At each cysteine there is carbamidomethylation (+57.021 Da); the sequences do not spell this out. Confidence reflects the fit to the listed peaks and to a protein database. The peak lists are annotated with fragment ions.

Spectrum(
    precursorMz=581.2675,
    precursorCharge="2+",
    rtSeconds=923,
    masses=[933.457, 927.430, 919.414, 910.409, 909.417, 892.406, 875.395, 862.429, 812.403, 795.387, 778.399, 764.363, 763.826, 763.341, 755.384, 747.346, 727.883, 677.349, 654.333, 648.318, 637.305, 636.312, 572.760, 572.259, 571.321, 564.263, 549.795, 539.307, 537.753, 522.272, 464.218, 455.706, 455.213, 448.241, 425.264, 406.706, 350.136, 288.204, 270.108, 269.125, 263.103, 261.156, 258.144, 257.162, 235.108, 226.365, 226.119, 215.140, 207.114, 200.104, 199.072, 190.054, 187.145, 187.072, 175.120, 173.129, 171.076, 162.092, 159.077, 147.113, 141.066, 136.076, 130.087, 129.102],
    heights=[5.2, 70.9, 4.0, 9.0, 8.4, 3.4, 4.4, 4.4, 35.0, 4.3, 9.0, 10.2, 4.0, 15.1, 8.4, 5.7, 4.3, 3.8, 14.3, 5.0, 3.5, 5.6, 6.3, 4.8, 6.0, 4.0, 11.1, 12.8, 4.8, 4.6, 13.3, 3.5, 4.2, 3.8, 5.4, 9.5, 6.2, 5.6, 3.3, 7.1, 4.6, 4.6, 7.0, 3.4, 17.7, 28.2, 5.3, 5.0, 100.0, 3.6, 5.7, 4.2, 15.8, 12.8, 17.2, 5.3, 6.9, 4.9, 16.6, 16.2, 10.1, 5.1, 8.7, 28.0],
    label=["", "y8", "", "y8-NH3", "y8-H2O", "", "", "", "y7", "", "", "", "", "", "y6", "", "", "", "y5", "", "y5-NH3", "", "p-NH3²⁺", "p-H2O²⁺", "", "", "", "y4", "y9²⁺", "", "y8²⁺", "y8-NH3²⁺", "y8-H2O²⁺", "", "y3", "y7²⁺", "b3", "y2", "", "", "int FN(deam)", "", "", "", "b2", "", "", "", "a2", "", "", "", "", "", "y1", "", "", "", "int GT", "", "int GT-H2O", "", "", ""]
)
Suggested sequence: SFN(deam)GTDNHIR
Posterior probability: 0.99
Other candidates: n/a
Modified residues: deamidation on N3
Formula: C48H72N16O18
Theoretical neutral mass: 1160.5210 Da
Precursor error: -0.5 ppm
Matched intensity: 57%
Bond coverage: 9 of 9
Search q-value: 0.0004
Organism: Homo sapiens
Residues whose order the peaks leave open: none

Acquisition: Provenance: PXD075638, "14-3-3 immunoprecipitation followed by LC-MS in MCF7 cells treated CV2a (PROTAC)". The sample was prepared from Homo sapiens. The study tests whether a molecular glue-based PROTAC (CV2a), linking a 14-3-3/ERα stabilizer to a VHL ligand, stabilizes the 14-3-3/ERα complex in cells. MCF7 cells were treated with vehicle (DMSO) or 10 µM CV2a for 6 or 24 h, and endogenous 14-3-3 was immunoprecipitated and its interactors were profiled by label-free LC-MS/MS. Experimental condition: strain: MCF7; material: cells; extract: pan-14-3-3 immunoprecipitation. Digested with trypsin. The peptide ions were fragmented by HCD; the mass spectrometer was Orbitrap Exploris 480.